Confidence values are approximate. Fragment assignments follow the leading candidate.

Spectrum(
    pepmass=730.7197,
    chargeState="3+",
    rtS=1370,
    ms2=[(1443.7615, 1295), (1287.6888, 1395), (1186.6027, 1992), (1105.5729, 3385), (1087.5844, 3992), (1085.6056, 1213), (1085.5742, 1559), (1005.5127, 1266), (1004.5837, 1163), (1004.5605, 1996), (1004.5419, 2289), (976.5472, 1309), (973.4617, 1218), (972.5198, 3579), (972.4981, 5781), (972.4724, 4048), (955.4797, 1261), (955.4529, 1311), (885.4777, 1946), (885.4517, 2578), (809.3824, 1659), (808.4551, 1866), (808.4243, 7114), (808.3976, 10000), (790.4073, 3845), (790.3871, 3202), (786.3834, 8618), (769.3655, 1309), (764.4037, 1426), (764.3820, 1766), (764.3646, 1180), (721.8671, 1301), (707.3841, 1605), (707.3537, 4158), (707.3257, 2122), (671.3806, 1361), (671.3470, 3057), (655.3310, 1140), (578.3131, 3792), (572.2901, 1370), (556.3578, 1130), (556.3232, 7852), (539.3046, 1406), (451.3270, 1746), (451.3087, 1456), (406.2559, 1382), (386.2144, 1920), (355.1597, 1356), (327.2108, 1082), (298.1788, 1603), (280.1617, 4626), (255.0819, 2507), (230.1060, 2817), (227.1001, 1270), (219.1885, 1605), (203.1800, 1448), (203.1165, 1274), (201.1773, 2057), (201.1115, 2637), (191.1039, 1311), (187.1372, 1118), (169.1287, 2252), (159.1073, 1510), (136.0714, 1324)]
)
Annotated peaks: b5 at 808.3976, y7 at 786.3834, y5 at 556.3232, b16-17^2 at 972.4981, b4 at 707.3537, y9 at 972.4724, b3 at 578.3131, b8 at 1105.5729, b5-18 at 790.3871, y6 at 671.3470, y8 at 885.4517, y11 at 1186.6027, y3 at 386.2144, int. TPV at 298.1788, y10 at 1085.5742, b10-18 at 1287.6888, b1 at 406.2559, y9-17 at 955.4529
Candidate: (+304.21)-TGDETPVTISVDDGIRPN
Estimated probability: 99%
Other contenders: none
Modified residues: an iTRAQ 8-plex tag on the N-terminus
Monoisotopic mass: 2189.1119 Da
Measured neutral mass: 2189.137 Da

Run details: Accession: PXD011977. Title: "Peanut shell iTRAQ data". Sample from Arachis hypogaea. The proteins were cleaved with trypsin. The spectra were recorded on TripleTOF 5600.